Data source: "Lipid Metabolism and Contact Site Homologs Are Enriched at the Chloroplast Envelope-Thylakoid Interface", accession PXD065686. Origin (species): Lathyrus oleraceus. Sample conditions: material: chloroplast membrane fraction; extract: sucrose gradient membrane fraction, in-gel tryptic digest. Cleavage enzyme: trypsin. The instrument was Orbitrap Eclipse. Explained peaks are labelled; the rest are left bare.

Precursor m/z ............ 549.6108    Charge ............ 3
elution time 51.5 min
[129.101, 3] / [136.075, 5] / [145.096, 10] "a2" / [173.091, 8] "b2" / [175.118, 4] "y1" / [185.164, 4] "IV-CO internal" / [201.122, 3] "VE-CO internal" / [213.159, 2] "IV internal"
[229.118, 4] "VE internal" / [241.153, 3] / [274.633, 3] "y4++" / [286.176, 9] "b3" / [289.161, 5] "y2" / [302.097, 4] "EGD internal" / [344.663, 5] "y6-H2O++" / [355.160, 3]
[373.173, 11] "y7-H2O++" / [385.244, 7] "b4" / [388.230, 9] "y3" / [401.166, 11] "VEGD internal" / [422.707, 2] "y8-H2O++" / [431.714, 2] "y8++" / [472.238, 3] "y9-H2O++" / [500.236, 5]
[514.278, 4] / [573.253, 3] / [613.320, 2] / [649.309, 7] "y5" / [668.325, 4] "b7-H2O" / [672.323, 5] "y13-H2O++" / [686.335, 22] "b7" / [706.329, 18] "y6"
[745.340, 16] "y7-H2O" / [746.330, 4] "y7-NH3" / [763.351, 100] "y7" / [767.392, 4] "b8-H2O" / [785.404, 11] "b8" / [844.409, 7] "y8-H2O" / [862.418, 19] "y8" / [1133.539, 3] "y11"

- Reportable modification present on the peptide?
  Yes: carbamidomethylation on C13.

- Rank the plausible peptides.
  TAIVEGDVVGGTC[+57.0215]VNR
Match confidence: 99%

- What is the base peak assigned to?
  m/z 763.351 is identified as y7, representing the last 7 residues (GGTCVNR), charge 1+.